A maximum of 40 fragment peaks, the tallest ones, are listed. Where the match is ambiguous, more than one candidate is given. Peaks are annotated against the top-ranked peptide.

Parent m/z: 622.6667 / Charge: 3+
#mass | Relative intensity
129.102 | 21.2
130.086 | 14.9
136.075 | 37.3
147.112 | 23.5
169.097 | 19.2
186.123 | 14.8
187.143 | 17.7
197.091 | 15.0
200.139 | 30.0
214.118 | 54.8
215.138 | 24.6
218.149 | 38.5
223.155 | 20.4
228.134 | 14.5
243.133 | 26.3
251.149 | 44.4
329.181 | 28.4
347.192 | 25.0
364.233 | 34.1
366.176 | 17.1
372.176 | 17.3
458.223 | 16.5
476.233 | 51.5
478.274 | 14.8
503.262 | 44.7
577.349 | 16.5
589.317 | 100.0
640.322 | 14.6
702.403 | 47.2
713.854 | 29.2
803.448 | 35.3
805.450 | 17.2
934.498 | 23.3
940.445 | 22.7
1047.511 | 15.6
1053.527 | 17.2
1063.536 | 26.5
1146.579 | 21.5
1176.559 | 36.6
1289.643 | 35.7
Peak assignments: 147.112 = y(1) +K, 218.149 = y(2) +A, 347.192 = y(3) +E, 476.233 = y(4) +E, 589.317 = y(5) +L, 702.403 = y(6) +L, 803.448 = y(7) +T, 1176.559 = y(10) +DEE, 1289.643 = y(11) +L, 713.854 = y(12) 2+ +H, 214.118 = b(2) +VN, 577.349 = b(5) +ILH, 805.450 = b(7) +LD, 934.498 = b(8) +E, 1063.536 = b(9) +E, 129.102 = y(1)-H2O, 130.086 = y(1)-NH3, 200.139 = y(2)-H2O, 329.181 = y(3)-H2O, 458.223 = y(4)-H2O, 197.091 = b(2)-NH3, 1146.579 = b(10)-H2O, 186.123 = a(2), 187.143 = int. TL-CO, 215.138 = int. TL, 223.155 = int. LH-CO, 228.134 = int. NI, 243.133 = int. LE, 251.149 = int. LH, 364.233 = int. ILH, 366.176 = int. HLD, 372.176 = int. LEE, 478.274 = int. NILH
Assignment: VNILHLDEETLLEEAK, near certain
Modified residues: none
Precursor mass error: +0.0 ppm
Matched intensity: 85%
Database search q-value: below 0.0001
Residues the ladder does not order: V1-N2
Probable co-eluting peptide: GGENVYAFEIEQVIYHHPC[+57.0215]VK, 4+, precursor 623.05. Ions: 503.262 = y(4), 640.322 = y(5), 940.445 = y(7), 1053.527 = y(8)

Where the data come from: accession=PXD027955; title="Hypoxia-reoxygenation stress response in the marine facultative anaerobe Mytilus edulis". Derived from Mytilus edulis. Conditions of this sample: material: digestive gland mitochondria; extract: phosphoprotein enrichment; treatment: normoxic control. Digest: trypsin. Spectra were acquired on Q Exactive.